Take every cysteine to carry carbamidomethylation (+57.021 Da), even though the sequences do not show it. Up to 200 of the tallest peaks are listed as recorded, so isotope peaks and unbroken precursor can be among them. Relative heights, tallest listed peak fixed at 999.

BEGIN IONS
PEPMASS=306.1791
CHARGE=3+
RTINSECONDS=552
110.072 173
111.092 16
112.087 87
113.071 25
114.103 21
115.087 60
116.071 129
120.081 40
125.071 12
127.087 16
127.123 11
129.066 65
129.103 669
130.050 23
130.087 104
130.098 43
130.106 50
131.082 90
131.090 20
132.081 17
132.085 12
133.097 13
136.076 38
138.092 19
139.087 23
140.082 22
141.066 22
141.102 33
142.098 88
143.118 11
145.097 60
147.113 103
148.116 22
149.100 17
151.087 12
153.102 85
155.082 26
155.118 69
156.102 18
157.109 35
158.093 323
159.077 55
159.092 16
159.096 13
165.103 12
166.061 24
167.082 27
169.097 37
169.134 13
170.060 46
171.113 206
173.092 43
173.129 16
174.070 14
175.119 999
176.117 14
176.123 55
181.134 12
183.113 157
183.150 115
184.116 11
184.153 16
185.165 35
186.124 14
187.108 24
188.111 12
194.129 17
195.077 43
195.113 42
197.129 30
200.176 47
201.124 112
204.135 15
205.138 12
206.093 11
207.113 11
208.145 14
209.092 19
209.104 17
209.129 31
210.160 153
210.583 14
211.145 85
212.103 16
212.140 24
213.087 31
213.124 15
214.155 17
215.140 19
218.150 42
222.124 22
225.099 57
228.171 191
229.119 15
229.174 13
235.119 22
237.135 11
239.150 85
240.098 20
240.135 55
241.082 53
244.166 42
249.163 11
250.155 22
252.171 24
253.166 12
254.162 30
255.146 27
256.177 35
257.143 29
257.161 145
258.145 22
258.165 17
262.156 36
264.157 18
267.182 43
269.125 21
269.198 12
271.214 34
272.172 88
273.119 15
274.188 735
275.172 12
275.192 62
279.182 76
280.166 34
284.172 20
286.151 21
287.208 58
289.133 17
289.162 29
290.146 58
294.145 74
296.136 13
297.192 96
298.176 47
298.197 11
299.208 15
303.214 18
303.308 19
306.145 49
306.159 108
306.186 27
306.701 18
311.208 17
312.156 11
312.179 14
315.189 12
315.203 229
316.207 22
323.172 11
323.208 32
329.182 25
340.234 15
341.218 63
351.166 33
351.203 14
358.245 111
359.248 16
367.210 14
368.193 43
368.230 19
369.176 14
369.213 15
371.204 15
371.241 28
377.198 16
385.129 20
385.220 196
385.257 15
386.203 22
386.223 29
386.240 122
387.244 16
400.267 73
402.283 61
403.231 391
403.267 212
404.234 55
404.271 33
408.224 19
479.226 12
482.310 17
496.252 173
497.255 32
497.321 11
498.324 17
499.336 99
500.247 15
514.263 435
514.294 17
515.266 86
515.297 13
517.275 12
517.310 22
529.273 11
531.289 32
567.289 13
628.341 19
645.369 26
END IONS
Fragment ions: 175.119 = y1+; 274.188 = y2+; 514.263 = y4-NH3+; 403.231 = y3+; 158.093 = y1-NH3+; 315.203 = b3+; 385.220 = y3-H2O+; 228.171 = b2+; 210.160 = b2-H2O+; 257.161 = y2-NH3+; 386.240 = b4+; 201.124 = int EV-CO; 358.245 = a4+; 297.192 = b3-H2O+; 131.082 = int SA-CO; 112.087 = immonium R-NH3; 515.266 = y4-NH3+ 13C; 211.145 = b2-NH3+; 275.192 = y2+ 13C; 287.208 = a3+; 159.077 = int SA; 404.234 = y3+ 13C; 176.123 = y1+ 13C; 240.135 = int VSA-H2O; 298.176 = b3-NH3+; 200.176 = a2+; 169.097 = int VS-H2O; 256.177 = y2-H2O+; 157.109 = y1-H2O+; 531.289 = y4+; 386.223 = y3-H2O+ 13C; 257.143 = y4-H2O++; 187.108 = int VS; 316.207 = b3+ 13C; 386.203 = y3-NH3+; 141.066 = int SA-H2O; 258.145 = int VSA; 368.230 = b4-H2O+; 149.100 = b3-H2O++; 514.294 = b5+; 258.165 = y2-NH3+ 13C; 359.248 = a4+ 13C; 387.244 = b4+ 13C; 229.119 = int EV; 369.213 = b4-NH3+; 229.174 = b2+ 13C; 159.096 = y1-NH3+ 13C; 132.085 = int SA-CO 13C; 298.197 = b3-H2O+ 13C
Candidates, best first: {"KVSAQEVR": 0.99}
Modifications: none; Theoretical neutral mass: 915.5138 Da; Intensity explained: 48%; Backbone bonds with an ion: 6 of 7; Protein: Ezrin (Ezr, P26040); Residues: 64-71; Organism: Mus musculus; Precursor neutral mass: 915.515 Da; Residues the ladder does not order: K1-V2

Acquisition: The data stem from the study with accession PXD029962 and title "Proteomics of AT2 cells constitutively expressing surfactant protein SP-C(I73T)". Sample organism: Mus musculus. The sample: strain: C57BL/6J; material: isolated lung alveolar type 2 cells; genotype: Sftpc I73T knock-in (I73T/CreERT). Protease for the digest: trypsin. MS2 spectra: HCD, acquired on Q Exactive HF.